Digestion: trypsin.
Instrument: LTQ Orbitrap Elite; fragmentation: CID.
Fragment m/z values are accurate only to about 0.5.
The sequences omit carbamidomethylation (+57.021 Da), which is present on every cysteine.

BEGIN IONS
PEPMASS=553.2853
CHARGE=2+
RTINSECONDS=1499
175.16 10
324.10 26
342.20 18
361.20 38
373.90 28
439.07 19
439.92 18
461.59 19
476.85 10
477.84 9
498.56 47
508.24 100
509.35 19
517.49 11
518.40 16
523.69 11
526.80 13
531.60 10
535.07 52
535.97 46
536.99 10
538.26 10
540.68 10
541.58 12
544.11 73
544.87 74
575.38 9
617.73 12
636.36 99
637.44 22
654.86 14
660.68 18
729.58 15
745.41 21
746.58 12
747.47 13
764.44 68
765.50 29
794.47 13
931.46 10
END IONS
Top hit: VQIEANFER - 99%
Modifications: none; Chemical formula: C48H76N14O16; Calculated monoisotopic mass: 1104.5564 Da; Error: -0.3 ppm; Explained intensity: 22%; Bonds covered: 2 of 8; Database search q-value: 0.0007
Ion assignments:
y1	175.16
b3-NH3	324.10
prec-H2O 2+	544.11
y5	636.36
y6-H2O	747.47
b8	931.46